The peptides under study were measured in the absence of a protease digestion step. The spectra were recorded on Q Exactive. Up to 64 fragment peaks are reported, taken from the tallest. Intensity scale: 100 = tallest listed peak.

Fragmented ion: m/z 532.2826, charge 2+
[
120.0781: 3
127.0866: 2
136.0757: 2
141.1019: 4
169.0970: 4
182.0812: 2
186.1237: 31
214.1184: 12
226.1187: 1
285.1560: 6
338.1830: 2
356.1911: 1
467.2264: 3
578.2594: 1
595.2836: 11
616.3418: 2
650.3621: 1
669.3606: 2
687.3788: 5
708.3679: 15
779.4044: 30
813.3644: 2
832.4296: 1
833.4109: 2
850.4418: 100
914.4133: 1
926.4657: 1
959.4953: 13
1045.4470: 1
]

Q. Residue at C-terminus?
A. It is tyrosine (Y).

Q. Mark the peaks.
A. y1 (182.08) | y2 (338.18) | y3 (467.23) | y4 (595.28) | y5 (708.37) | y6 (779.40) | y7 (850.44) | b2 (214.12) | b3 (285.16) | b4 (356.19) | y4-NH3 (578.26) | y7-H2O (832.43) | y7-NH3 (833.41) | a2 (186.12) | Imm-Y (136.08)

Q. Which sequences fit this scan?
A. NVAALQERY
Est. probability: 0.99